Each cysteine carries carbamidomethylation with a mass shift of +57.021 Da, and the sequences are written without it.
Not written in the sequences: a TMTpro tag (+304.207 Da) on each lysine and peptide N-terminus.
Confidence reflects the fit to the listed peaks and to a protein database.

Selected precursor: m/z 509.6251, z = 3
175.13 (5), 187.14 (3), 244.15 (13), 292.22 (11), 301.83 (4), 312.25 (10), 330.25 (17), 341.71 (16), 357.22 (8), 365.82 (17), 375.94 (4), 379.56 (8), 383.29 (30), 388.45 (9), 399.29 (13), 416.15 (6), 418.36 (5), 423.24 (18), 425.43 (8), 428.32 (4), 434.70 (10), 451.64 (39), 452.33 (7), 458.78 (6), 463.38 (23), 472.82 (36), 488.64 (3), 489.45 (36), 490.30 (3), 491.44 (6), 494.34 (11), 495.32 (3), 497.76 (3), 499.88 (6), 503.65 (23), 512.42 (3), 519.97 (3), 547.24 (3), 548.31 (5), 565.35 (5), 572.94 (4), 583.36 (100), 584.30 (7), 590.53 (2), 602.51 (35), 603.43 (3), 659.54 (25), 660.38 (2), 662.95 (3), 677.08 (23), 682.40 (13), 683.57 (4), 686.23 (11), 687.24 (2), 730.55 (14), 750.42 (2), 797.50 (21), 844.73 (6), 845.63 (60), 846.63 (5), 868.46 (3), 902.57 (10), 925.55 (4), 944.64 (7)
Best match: IAIGADVAEAHR
Match probability: 99%
Mods: only the fixed ones
Calculated monoisotopic mass: 1525.8537 Da
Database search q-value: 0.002
Source protein: Bifunctional purine biosynthesis protein PurH (purH, A0A5P2AQ14)
Observed mass: 1525.853 Da
Termini: one end was not made by the enzyme
Order taken from the database: none
Assigned peaks: 175.13 y1, 312.25 y2, 383.29 y3, 512.42 y4, 583.36 y5, 292.22 y5 2+, 682.40 y6, 341.71 y6 2+, 797.50 y7, 399.29 y7 2+, 868.46 y8, 434.70 y8 2+, 925.55 y9, 463.38 y9 2+, 519.97 y10 2+, 418.36 b1, 489.45 b2, 602.51 b3, 659.54 b4, 730.55 b5, 365.82 b5 2+, 845.63 b6, 423.24 b6 2+, 944.64 b7, 472.82 b7 2+, 572.94 b9 2+, 677.08 b11 2+, 494.34 y4-H2O, 565.35 y5-H2O, 490.30 b2 M+1, 584.30 y5 M+1, 603.43 b3 M+1, 660.38 b4 M+1, 683.57 y6 M+1, 846.63 b6 M+1

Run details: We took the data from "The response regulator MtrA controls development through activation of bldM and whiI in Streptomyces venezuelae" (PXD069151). Material from Streptomyces venezuelae was analysed. The sample: strain: NRRL B-65442; material: mycelium from agar colonies; time: 5 days; mixed channels: wild type and mtrA deletion, each on MYM agar and R2YE agar; genome: NZ_CP018074.1. Digested with trypsin. Acquisition details: instrument Orbitrap Eclipse, fragmentation CID. Fragment masses are of low resolution, good to about 0.5 m/z.